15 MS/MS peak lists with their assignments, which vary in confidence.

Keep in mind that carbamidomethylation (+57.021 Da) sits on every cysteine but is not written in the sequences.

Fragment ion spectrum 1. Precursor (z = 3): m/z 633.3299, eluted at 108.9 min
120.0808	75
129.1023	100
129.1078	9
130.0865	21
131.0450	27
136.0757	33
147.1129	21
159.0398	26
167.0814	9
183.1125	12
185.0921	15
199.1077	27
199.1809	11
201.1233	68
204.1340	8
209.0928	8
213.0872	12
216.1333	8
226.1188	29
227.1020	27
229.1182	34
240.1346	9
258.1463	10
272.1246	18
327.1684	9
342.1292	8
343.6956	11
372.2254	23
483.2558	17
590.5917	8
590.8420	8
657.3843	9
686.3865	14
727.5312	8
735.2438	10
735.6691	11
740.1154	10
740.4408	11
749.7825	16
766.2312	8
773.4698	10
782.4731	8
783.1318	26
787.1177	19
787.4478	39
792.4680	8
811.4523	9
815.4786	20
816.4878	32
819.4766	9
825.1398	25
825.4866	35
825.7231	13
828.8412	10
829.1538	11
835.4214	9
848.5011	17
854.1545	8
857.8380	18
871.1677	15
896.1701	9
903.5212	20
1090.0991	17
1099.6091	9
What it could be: not identified

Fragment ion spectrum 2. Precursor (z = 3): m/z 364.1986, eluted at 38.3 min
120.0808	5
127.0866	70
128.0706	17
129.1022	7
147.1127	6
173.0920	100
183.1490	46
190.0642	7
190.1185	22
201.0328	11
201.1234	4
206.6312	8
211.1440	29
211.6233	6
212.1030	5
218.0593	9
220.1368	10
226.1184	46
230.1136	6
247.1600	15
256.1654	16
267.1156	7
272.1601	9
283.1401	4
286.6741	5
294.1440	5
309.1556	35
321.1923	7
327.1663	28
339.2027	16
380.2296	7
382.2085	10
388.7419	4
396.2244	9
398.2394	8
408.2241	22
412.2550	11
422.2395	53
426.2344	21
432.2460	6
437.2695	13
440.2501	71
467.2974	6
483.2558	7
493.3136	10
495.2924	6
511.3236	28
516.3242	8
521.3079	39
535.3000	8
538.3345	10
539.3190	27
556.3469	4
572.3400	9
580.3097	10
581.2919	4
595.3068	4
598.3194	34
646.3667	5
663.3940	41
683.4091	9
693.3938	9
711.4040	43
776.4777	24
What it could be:
#1 GCPLFVRNK (0.85)
#2 something unlisted (0.15)
Mods: only the fixed ones
Precursor error: -1.2 ppm
Source protein: Dedicator of cytokinesis protein 3 isoform X1 (LOC113502591, A0A7E5WH49)
Protein positions: 1368-1376
Order taken from the database: G1-C2, V6-N8
Peak annotations: 120.0808 = imm(F), 129.1022 = y1-H2O+, 147.1127 = y1+, 190.0642 = a2+, 218.0593 = b2+, 380.2296 = y6-NH3++, 388.7419 = y6++, 437.2695 = y7++, 516.3242 = y4+, 646.3667 = y5-NH3+, 663.3940 = y5+, 776.4777 = y6+

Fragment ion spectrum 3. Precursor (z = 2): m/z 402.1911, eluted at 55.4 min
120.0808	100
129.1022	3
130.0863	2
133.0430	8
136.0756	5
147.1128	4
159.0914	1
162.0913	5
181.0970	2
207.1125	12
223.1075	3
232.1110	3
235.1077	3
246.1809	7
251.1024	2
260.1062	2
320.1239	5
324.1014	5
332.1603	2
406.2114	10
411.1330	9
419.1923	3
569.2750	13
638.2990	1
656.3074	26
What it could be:
#1 FSFAGM[+15.9949]K (0.60)
#2 something unlisted (0.40)
Peak annotations: 120.0808 = imm(F), 129.1022 = y1-H2O+, 130.0863 = y1-NH3+, 147.1128 = y1+, 207.1125 = a2+, 235.1077 = b2+, 569.2750 = y5+, 638.2990 = y6-H2O+, 656.3074 = y6+

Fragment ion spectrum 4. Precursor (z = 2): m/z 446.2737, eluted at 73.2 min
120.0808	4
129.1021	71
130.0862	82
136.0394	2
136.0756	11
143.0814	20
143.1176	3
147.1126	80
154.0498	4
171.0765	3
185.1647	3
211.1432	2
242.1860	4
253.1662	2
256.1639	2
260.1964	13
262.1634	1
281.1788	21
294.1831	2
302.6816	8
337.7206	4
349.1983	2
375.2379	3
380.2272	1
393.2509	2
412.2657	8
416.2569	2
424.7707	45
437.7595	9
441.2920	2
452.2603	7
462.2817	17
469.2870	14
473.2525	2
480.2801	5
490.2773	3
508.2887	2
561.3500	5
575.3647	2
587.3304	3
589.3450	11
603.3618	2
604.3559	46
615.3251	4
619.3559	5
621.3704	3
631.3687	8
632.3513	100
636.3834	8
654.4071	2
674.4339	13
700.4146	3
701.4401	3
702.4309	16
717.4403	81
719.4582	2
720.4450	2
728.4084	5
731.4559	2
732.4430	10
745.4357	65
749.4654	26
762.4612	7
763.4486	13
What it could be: not identified

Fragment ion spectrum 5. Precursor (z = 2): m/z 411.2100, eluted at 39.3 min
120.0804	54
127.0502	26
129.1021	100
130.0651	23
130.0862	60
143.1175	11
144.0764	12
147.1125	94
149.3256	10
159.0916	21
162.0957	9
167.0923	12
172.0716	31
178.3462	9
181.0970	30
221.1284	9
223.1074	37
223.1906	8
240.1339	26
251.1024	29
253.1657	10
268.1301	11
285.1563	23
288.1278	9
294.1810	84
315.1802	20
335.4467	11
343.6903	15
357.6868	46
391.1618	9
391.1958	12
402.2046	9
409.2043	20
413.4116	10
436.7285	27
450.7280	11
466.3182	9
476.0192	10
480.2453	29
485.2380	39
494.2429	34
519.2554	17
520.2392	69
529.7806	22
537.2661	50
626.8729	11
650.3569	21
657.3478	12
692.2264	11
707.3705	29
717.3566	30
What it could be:
#1 NGLQDFK (0.98)
Mods: none
Precursor error: -3.0 ppm
Source protein: non-specific serine/threonine protein kinase (LOC113507599, A0A7E5WZD4)
Protein positions: 385-391
Order taken from the database: none
Peak annotations: 120.0804 = imm(F), 129.1021 = y1-H2O+, 130.0862 = y1-NH3+, 144.0764 = a2+, 147.1125 = y1+, 172.0716 = b2+, 268.1301 = b3-NH3+, 285.1563 = b3+, 294.1810 = y2+, 391.1618 = int QDF, 391.1958 = y3-H2O+, 402.2046 = precursor-H2O++, 409.2043 = y3+, 519.2554 = y4-H2O+, 520.2392 = y4-NH3+, 537.2661 = y4+, 650.3569 = y5+, 707.3705 = y6+

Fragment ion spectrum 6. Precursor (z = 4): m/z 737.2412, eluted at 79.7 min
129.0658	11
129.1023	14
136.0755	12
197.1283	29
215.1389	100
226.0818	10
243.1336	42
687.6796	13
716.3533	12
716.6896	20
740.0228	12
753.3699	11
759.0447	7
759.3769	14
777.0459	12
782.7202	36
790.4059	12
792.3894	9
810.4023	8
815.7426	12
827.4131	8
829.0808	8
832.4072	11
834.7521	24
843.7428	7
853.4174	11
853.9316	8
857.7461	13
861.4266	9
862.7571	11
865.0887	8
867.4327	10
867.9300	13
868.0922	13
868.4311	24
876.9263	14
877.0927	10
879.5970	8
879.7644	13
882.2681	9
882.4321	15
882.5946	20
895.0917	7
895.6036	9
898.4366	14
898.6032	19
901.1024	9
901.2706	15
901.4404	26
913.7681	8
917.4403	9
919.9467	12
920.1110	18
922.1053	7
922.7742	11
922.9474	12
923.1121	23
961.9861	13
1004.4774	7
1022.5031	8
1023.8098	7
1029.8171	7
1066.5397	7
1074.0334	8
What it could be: unassigned

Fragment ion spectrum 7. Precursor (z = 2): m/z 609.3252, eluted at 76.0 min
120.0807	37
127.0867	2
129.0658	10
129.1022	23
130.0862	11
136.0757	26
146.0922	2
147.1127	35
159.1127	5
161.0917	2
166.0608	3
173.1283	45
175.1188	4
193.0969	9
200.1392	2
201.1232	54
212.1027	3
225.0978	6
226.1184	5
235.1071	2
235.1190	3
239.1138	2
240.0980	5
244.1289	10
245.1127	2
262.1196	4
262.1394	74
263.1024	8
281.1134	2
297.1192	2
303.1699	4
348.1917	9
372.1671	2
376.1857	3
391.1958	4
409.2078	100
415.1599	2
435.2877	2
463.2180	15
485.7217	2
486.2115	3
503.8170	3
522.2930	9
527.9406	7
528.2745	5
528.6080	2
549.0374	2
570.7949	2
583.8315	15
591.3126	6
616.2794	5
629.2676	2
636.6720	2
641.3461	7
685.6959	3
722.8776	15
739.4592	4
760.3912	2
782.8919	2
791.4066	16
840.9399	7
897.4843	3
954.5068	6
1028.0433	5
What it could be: no peptide assigned

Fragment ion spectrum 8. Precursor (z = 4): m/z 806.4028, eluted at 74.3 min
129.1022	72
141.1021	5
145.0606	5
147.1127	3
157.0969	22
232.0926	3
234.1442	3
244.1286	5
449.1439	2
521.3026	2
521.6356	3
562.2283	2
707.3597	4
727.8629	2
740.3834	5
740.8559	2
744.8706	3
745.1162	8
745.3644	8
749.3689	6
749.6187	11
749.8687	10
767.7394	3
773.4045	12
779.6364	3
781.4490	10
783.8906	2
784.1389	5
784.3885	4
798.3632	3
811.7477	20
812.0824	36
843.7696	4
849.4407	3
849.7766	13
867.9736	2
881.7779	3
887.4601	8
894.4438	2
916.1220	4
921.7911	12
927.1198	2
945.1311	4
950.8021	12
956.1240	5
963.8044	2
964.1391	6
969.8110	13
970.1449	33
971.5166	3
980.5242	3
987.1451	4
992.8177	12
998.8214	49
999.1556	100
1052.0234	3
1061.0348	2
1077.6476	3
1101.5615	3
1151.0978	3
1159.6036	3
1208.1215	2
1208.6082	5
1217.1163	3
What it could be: no peptide assigned

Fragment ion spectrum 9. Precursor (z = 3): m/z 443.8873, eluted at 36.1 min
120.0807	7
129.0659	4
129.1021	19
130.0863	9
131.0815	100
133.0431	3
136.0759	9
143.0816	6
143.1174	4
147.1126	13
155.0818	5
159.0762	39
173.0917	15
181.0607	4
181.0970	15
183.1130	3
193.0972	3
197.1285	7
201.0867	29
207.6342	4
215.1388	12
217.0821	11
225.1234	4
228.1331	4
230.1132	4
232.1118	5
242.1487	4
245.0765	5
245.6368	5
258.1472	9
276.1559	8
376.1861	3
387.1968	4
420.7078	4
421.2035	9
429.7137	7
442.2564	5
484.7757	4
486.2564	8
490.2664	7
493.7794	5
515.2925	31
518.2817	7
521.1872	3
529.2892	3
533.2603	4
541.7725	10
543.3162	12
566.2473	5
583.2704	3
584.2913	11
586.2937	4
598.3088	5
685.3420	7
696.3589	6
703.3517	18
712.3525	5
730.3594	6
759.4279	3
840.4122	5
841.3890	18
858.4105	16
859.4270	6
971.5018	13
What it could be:
#1 MINITNGNPNNK (0.30)
#2 something unlisted (0.70)
Peak annotations: 129.1021 = y1-H2O+, 130.0863 = y1-NH3+, 131.0815 = y2++, 147.1126 = y1+, 420.7078 = y8-H2O++, 429.7137 = y8++, 486.2564 = y9++, 586.2937 = y5+, 840.4122 = b8-H2O+, 841.3890 = b8-NH3+, 858.4105 = b8+, 971.5018 = y9+

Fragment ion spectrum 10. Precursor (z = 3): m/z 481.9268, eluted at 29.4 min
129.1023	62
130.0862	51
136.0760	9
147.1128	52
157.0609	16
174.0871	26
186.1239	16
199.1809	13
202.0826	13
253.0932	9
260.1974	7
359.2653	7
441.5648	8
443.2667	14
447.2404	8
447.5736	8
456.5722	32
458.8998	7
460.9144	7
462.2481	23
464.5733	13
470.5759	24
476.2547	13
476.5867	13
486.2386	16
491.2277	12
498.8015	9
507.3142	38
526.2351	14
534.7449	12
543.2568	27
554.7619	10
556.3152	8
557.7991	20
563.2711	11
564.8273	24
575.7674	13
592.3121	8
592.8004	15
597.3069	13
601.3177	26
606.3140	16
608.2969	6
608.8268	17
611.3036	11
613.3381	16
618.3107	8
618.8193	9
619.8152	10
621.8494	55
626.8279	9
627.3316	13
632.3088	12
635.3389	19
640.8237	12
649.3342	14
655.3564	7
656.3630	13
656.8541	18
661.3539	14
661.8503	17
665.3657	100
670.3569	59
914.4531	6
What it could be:
#1 NSNDLNRRDVLK (0.98)
Mods: none
Precursor error: -0.3 ppm
Source protein: Titin homolog (LOC113500926, A0A7E5WB68)
Protein positions: 1060-1071
Order taken from the database: L5-D9
Peak annotations: 129.1023 = y1-H2O+, 130.0862 = y1-NH3+, 147.1128 = y1+, 174.0871 = a2+, 202.0826 = b2+, 260.1974 = y2+, 359.2653 = y3+, 476.2547 = precursor-NH3+++, 476.5867 = precursor-NH3+++ isotope, 498.8015 = y8-NH3++, 507.3142 = y8++, 534.7449 = b9-NH3++, 543.2568 = b9++, 556.3152 = y9-NH3++, 564.8273 = y9++, 613.3381 = y10-NH3++, 621.8494 = y10++, 640.8237 = b11-NH3++, 649.3342 = b11++, 656.3630 = y11-H2O++, 656.8541 = y11-NH3++, 665.3657 = y11++

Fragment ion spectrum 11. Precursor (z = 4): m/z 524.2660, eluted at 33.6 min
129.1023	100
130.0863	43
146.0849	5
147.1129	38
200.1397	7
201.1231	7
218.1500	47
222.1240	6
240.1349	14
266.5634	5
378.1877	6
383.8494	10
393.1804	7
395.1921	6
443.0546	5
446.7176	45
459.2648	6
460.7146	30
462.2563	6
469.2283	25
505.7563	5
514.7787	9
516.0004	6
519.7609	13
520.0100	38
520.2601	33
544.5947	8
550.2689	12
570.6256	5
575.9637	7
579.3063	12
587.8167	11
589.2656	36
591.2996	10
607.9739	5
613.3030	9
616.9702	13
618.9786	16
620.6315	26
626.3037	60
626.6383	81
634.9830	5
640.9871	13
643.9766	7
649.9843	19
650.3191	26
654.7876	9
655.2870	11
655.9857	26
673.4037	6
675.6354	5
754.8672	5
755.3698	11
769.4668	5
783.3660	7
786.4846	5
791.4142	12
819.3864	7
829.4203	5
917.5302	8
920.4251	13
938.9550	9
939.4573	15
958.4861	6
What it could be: no peptide assigned

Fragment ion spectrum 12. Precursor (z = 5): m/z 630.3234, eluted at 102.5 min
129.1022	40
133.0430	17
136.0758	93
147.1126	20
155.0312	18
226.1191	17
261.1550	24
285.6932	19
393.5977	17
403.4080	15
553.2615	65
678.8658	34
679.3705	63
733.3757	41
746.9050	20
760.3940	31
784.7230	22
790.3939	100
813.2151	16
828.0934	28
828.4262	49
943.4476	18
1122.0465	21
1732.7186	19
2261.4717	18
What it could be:
#1 KGIWLEASRSLDYYMLRNGDLLEYNK (0.90)
Mods: none
Precursor error: -1.7 ppm
Source protein: Talin-1 isoform X1 (LOC113499982, A0A7E5W6Y1)
Protein positions: 61-86
Order taken from the database: K1-D12, M15-D20, E23-Y24
Peak annotations: 129.1022 = y1-H2O+, 136.0758 = imm(Y), 147.1126 = y1+, 261.1550 = y2+, 553.2615 = y4+, 678.8658 = b12++, 733.3757 = y12++, 760.3940 = b13++, 790.3939 = b20+++, 828.0934 = b21+++, 828.4262 = b21+++ isotope

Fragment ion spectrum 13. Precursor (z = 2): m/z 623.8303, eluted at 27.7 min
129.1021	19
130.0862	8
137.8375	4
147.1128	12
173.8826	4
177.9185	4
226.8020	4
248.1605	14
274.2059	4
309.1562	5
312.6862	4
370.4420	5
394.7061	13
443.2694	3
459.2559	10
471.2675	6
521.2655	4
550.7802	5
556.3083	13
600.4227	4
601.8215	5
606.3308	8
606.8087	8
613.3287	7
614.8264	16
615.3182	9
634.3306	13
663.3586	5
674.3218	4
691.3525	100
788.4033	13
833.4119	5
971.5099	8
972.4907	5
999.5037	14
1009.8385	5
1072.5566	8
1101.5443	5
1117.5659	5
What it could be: unassigned

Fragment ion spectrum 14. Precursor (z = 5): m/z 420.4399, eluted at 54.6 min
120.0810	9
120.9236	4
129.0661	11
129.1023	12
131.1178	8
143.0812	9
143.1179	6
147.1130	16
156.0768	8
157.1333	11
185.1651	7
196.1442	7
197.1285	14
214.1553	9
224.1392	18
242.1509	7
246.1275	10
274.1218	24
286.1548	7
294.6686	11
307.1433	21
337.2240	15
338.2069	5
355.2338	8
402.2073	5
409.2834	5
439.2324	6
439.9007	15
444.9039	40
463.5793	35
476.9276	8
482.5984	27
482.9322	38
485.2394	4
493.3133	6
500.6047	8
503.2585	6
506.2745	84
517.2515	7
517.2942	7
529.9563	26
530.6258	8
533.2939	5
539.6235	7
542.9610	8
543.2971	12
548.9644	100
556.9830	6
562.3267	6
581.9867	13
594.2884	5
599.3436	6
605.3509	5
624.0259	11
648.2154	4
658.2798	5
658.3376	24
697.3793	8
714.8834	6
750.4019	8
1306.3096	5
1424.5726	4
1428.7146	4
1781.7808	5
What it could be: no confident match

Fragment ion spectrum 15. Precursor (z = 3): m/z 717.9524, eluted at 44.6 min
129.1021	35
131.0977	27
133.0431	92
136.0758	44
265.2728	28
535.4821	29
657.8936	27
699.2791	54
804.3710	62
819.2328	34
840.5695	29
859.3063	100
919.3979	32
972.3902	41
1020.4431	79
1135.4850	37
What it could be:
#1 VGMRGSTDSECICDYCNK (0.90)
Mods: only the fixed ones
Precursor error: -6.3 ppm
Source protein: Zinc finger protein 91-like (LOC113507241, A0A7E5X0B4)
Protein positions: 313-330
Order taken from the database: V1-D8, S9-E10, D14-K18
Peak annotations: 129.1021 = a2+, 133.0431 = imm(C(cam)), 136.0758 = imm(Y), 699.2791 = y5+, 804.3710 = b8+, 859.3063 = y6+, 972.3902 = y7+, 1020.4431 = b10+

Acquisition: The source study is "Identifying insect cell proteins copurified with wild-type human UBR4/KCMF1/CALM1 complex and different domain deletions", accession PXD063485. Organism(s): Trichoplusia ni. Experimental condition: strain: High Five cells; material: purified recombinant human UBR4/KCMF1/CALM1 complex with copurified insect proteins; extract: HisTrap affinity and size-exclusion purification. Protease used: trypsin. Mass spectrometer: Orbitrap Exploris 480. Fragmentation method: HCD.